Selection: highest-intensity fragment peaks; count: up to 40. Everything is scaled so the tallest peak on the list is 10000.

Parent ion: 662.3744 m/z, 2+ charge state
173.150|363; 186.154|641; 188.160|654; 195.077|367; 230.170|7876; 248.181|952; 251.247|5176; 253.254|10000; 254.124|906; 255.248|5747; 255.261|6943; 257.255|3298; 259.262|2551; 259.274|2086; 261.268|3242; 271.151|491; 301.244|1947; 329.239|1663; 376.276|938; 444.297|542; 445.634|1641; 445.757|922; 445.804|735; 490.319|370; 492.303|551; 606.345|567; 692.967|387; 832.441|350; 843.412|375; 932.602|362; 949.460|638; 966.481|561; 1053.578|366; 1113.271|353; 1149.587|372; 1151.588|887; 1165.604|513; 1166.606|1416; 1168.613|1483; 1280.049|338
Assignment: [+229.1629]-VYNNNNK[+229.1629] (confidence 90%)
Mods: a TMT 6/10/11-plex tag on the N-terminus and a TMT 6/10/11-plex tag on K7; Precursor mass error: -0.5 ppm; Share of listed intensity explained: 21%; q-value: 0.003; Source protein: Uncharacterized protein (MGAL_10B060904, A0A8B6ECQ5); Neutral mass: 1322.734 Da; Order not fixed by the main ion series: none
What each peak is: 230.170 whole tag; 301.244 a1; 329.239 b1; 376.276 y1; 490.319 y2; 492.303 b2; 606.345 b3; 832.441 y5

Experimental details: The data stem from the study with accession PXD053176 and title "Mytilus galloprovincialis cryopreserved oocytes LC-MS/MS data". Sample origin: Mytilus galloprovincialis. Conditions of this sample: material: oocytes; multiplexed conditions: seawater control, DMSO 1.5 M, ethylene glycol 1.5 M, each cryoprotectant with flash freezing or monitored slow freezing; fraction: 5. Peptides were generated by digestion with trypsin. Source instrument: LTQ Orbitrap Elite.